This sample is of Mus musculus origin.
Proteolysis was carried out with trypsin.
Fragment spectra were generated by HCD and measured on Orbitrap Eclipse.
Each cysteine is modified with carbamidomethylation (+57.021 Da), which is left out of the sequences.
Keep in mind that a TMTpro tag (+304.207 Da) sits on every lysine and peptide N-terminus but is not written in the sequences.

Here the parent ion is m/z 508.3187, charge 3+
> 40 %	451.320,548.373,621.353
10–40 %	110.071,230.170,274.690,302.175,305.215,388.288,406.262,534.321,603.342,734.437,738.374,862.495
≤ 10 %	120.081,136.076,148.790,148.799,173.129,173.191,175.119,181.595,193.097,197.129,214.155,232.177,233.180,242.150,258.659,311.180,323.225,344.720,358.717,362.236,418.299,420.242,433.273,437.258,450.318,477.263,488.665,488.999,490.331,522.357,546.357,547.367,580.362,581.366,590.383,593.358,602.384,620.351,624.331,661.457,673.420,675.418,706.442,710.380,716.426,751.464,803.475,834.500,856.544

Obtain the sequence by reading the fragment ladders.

The 3+ precursor at m/z 508.3187 corresponds to a neutral mass of 1521.934 Da.

Starting from water plus a proton (19.018), the y series reads from the C-terminus:
y1 451.320: +432.302 = K(+304.21)
y2 548.373: +97.053 = P
y3 661.457: +113.084 = L/I
Last y ion to whole peptide (MH+): 861.48 = residues not identified by this step

b ladder as read from the N-terminus, with a proton (1.007) as the base:
b1 406.262: +405.255 = T with the terminal +304.21
b2 534.321: +128.059 = Q
b3 621.353: +87.032 = S
b4 734.437: +113.084 = L/I
b5 862.495: +128.058 = Q
Last b ion to whole peptide (MH+, less water): 642.44 = residues not identified by this step

The spectrum is assigned to TQSLQLPK, calculated mass 1521.938 Da. The ladders do not distinguish L from I.

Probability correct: 99%
Peak labels:
mz,ion
214.155,int. LQ-CO
242.150,int. LQ
274.690,y2++
305.215,whole tag
406.262,b1
451.320,y1
534.321,b2
548.373,y2
593.358,a3
603.342,b3-H2O
621.353,b3
661.457,y3
706.442,a4
716.426,b4-H2O
734.437,b4
834.500,a5
862.495,b5